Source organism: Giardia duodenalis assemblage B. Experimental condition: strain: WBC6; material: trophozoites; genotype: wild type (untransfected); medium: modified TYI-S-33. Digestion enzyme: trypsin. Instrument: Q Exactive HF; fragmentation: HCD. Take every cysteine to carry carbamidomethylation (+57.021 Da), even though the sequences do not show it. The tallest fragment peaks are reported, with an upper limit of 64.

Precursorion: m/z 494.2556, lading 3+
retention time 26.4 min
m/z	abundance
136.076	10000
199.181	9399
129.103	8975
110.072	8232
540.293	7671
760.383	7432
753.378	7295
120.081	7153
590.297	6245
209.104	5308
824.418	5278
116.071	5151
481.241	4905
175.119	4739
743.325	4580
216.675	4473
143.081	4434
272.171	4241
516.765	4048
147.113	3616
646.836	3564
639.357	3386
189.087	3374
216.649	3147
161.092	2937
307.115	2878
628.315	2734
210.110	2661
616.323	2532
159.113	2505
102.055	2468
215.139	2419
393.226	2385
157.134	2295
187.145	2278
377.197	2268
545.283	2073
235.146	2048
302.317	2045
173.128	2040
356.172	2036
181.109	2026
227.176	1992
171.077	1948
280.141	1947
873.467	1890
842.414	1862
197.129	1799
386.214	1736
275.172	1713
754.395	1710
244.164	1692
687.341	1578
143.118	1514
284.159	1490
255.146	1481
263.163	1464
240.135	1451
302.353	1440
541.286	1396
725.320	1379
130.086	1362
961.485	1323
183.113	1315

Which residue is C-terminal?
Arginine, symbol R.

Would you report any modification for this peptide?
No, nothing to report.

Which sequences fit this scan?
{"STIFAHAHALCPR": "99%"}

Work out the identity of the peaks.
  110.072 immonium H
  120.081 immonium F
  161.092 a2
  171.077 b2-H2O
  175.119 y1
  189.087 b2
  255.146 y2-NH3
  272.171 y2
  280.141 internal AHA
  284.159 b3-H2O
  356.172 internal FAH
  377.197 y6++
  393.226 internal AHAL
  481.241 y8++
  516.765 y9++
  545.283 y4
  590.297 y10++
  616.323 y5
  646.836 y11++
  753.378 y6
  824.418 y7
  961.485 y8

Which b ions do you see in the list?
b2.